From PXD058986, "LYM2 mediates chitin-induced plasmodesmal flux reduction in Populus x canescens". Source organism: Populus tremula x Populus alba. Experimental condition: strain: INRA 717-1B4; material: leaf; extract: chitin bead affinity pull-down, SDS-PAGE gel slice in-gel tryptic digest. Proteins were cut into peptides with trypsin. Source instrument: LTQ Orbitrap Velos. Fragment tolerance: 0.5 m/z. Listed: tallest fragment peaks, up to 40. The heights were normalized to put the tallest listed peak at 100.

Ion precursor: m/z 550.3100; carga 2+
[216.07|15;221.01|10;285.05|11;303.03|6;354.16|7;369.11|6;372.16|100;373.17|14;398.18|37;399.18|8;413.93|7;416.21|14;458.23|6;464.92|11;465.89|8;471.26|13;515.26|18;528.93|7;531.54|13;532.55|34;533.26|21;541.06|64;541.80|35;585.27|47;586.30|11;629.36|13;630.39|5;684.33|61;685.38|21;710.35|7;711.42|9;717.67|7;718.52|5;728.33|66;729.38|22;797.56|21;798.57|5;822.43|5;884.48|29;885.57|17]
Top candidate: [+57.0215]-TGSIVNVPAGK
Certainty: 0.70
Could also be: none of these (confidence 0.30)
Neutral mass: 1098.605 Da
Ion assignments:
b2: 216.07
b3-H2O: 285.05
b3: 303.03
y4-H2O: 354.16
y4: 372.16
y4 isotope: 373.17
b4-H2O: 398.18
b4: 416.21
y5: 471.26
b5: 515.26
precursor-H2O^2+: 541.06
y6: 585.27
y6 isotope: 586.30
b6: 629.36
b6 isotope: 630.39
y7: 684.33
y7 isotope: 685.38
b7-H2O: 710.35
b7-NH3: 711.42
b7: 728.33
b7 isotope: 729.38
y8: 797.56
y8 isotope: 798.57
y9: 884.48
y9 isotope: 885.57